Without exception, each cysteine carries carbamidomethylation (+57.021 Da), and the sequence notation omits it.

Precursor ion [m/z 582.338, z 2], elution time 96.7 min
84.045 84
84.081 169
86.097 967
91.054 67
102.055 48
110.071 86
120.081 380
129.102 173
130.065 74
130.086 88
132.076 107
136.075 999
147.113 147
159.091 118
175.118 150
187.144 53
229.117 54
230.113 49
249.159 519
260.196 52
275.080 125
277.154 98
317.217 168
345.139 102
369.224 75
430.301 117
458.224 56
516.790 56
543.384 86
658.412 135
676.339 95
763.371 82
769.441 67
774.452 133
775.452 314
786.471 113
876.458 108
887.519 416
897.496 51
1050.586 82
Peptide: LYTQDLLGLK
Conf.: near certain
PTMs: none | Chemical formula: C54H90N12O16 | Calculated mass: 1162.6598 Da | Explained intensity: 70% | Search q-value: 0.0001 | From protein: Palmitoyl-protein thioesterase 1 (MEDL_26244, A0A8S3RSR1) | Observed mass: 1162.661 Da | Residues whose order the peaks leave open: none
Ion assignments:
84.045 84 imm Q-17
84.081 169 imm K-17
86.097 967 imm L/I
91.054 67 unknown
102.055 48 unknown
110.071 86 unknown
120.081 380 unknown
129.102 173 y1-18
130.065 74 unknown
130.086 88 y1-17
132.076 107 unknown
136.075 999 imm Y
147.113 147 y1
159.091 118 unknown
175.118 150 unknown
187.144 53 unknown
229.117 54 int(DL)
230.113 49 int(TQ)
249.159 519 a2
260.196 52 y2
275.080 125 unknown
277.154 98 b2
317.217 168 y3
345.139 102 int(TQD)
369.224 75 unknown
430.301 117 y4
458.224 56 int(TQDL)
516.790 56 y9-18^2
543.384 86 y5
658.412 135 y6
676.339 95 unknown
763.371 82 unknown
769.441 67 y7-17
774.452 133 unknown
775.452 314 unknown
786.471 113 y7
876.458 108 unknown
887.519 416 y8
897.496 51 unknown
1050.586 82 y9

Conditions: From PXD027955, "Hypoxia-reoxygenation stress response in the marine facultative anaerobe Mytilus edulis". The sample material stems from Mytilus edulis. Experimental condition: material: digestive gland mitochondria; extract: phosphoprotein enrichment; treatment: hypoxia-reoxygenation (10 min anoxia, 15 min reoxygenation). The sample was digested using trypsin. Source instrument: Q Exactive.